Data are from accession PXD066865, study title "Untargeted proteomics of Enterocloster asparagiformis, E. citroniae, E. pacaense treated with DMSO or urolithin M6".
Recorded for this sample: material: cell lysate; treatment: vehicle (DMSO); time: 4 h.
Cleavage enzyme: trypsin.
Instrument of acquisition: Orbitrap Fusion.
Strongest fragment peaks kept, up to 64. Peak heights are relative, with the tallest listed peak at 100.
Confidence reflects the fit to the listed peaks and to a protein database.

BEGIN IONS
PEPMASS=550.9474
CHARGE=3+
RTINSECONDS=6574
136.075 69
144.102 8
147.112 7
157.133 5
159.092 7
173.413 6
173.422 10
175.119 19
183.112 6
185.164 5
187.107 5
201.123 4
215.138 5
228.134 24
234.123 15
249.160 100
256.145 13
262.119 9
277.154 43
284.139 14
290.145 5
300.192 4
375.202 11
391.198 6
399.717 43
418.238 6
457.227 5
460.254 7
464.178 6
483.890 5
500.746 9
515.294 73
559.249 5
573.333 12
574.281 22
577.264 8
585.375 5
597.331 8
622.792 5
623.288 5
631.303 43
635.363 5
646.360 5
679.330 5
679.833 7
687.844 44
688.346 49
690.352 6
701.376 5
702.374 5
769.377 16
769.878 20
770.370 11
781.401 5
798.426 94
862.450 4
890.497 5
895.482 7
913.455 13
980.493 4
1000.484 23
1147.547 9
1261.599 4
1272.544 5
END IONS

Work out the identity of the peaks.
175.119 y1 +R
290.145 y2 +D
418.238 y3 +K
515.294 y4 +P
701.376 y5 +W
798.426 y6 +P
399.717 y6 2+
913.455 y7 +D
457.227 y7 2+
1000.484 y8 +S
500.746 y8 2+
1147.547 y9 +F
574.281 y9 2+
1261.599 y10 +N
631.303 y10 2+
687.844 y11 2+ +L
769.377 y12 2+ +Y
277.154 b2 +IY
781.401 y6-NH3
391.198 y6-NH3 2+
622.792 y10-NH3 2+
679.330 y11-NH3 2+
249.160 a2
228.134 int LN
234.123 int NF-CO
256.145 int PW-CO
262.119 int NF
284.139 int PW
375.202 int LNF
464.178 int NFSD
136.075 imm. Y
159.092 imm. W
623.288 y10-NH3 2+ 13C
679.833 y11-NH3 2+ 13C
688.346 y11 2+ 13C
769.878 y12 2+ 13C

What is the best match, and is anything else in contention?
IYLNFSDPWPKDR - 99%

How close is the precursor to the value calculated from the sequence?
From the calculated m/z, 550.9473, an error of +0.1 ppm follows.